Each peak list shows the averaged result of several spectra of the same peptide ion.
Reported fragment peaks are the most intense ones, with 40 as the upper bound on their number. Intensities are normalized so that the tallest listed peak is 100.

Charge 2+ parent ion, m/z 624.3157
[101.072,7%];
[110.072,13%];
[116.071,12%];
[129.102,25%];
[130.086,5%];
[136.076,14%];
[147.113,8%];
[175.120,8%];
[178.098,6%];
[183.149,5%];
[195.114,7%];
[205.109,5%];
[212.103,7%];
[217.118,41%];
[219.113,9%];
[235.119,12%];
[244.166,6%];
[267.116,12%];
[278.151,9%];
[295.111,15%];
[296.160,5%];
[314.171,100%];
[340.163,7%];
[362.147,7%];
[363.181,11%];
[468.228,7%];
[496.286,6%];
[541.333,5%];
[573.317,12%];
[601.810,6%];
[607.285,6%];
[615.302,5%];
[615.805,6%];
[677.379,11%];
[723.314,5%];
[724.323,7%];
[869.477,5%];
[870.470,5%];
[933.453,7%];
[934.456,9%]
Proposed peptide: YMIYPHAQPK
Confidence: 90%
Could also be: -
Formula: C59H86N14O14S | Theoretical neutral mass: 1246.6169 Da | Order not shown by the fragments: Y1-M2, I3-Y4, P5-Q8
Annotated peaks:
129.10,y1-H2O+
295.11,b2+
136.08,imm. Y
110.07,imm. H
267.12,a2+
677.38,y6+
147.11,y1+
101.07,imm. Q
615.81,prec-NH3++
244.17,y2+
615.30,prec-H2O++
130.09,y1-NH3+

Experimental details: The sample is from Escherichia coli. For these spectra the fragmentation method was HCD.